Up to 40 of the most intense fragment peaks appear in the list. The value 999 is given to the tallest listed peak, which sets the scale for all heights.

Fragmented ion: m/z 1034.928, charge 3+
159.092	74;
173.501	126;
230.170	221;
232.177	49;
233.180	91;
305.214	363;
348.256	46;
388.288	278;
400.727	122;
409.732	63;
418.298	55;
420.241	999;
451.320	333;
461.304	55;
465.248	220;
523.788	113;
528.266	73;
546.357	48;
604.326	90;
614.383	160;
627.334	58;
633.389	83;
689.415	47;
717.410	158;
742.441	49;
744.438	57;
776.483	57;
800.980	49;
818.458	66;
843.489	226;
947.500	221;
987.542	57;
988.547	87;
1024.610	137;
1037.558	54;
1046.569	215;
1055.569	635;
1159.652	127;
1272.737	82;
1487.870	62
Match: (tmtpro)-DPSLTEVLLTELK(tmtpro)PDTQYK(tmtpro) (high)
Chemical formula: C122[13C]21H235N25[15N]6O43 | Monoisotopic mass: 3101.7682 Da | Explained intensity: 71% | Bonds covered: 15 of 18 | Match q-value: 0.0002 | Observed mass: 3101.762 Da
Fragment ions: 420.241 b1, 1055.569 y6, 305.214 tag ion, 451.320 y1, 843.489 y4, 947.500 b6, 1046.569 b7, 614.383 y2, 717.410 b4, 1024.610 b13++, 1159.652 b8, 604.326 b3, 1272.737 b9, 528.266 internal PSLTE, 818.458 b5, 1487.870 y7, 627.334 internal PSLTEV, 744.438 y7++, 776.483 internal TELK(tmtpro), 1037.558 y6-H2O, 800.980 y8++, 742.441 y3, 689.415 a4

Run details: Organism(s): Rattus norvegicus. Recorded for this sample: material: whole brain. The peptides come from proteins digested with trypsin. Note that the data were acquired on Orbitrap Fusion with HCD fragmentation.